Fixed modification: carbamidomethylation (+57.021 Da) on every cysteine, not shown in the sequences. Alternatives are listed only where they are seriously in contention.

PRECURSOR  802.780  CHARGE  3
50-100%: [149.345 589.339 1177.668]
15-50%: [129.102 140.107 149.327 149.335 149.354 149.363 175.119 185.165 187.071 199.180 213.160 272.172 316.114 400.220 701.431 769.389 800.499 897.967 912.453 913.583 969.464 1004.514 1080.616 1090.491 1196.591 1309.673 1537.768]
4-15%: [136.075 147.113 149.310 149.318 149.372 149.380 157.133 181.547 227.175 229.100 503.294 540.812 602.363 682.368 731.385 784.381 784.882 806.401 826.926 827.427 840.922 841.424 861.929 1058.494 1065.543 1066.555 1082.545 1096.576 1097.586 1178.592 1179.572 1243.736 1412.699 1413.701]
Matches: {"IVADKDYSVTAN(deam)SKIVVVTAGVR": "80%"}
Precursor neutral mass: 2405.318 Da
What each peak is: 136.075 Y immonium, 175.119 y1+, 185.165 a2+, 213.160 b2+, 503.294 y5+, 602.363 y6+, 701.431 y7+, 800.499 y8+, 913.583 y9+, 1097.586 y21++, 1243.736 y12+

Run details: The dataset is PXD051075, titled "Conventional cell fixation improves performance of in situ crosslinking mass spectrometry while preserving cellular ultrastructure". The study covers Escherichia coli and Homo sapiens. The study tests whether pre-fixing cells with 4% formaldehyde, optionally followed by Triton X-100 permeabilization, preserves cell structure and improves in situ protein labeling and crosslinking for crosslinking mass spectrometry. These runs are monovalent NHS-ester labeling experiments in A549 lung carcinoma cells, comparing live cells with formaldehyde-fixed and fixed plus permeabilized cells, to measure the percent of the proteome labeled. Sample details: strain: A549; material: cells; treatment: no fixation; dose: 1 mM labeling reagent; time: 30 min labeling; medium: Ham's F-12K with 10% FBS. Proteolysis was carried out with trypsin. Instrument: Orbitrap Eclipse; fragmentation: HCD.